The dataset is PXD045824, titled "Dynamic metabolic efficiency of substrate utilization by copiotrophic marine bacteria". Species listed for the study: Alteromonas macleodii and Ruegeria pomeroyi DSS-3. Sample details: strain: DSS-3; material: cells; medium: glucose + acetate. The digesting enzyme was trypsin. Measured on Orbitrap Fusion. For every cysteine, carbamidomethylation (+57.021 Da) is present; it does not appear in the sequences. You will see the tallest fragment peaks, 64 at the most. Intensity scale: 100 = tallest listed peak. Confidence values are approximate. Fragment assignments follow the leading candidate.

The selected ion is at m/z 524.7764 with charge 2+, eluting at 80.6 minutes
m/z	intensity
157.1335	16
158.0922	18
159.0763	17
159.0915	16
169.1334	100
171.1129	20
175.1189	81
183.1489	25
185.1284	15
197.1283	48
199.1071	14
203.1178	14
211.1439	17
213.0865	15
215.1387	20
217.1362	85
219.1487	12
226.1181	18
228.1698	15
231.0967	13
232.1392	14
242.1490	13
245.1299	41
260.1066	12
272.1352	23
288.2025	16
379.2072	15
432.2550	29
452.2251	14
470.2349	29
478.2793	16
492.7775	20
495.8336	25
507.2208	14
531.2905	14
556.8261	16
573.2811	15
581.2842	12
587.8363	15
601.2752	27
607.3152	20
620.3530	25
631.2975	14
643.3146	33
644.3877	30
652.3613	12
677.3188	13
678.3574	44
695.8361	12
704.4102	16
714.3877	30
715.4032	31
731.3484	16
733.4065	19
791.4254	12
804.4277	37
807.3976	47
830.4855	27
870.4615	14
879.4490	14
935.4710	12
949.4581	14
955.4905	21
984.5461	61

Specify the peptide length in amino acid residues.
10 residues.

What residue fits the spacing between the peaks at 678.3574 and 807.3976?
gap=129.0402; residue=glutamate (E); residue mass=129.0426

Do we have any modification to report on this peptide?
No reportable modification.

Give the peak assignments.
175.1189 (y1) | 232.1392 (y2) | 379.2072 (y3) | 478.2793 (y4) | 607.3152 (y5) | 678.3574 (y6) | 807.3976 (y7) | 242.1490 (b3) | 158.0922 (y1-17) | 452.2251 (y8-17^2)

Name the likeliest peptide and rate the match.
AGIEAEVFGR (prob. 99%)

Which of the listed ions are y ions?
y1, y2, y3, y4, y5, y6 and y7.

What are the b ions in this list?
b3.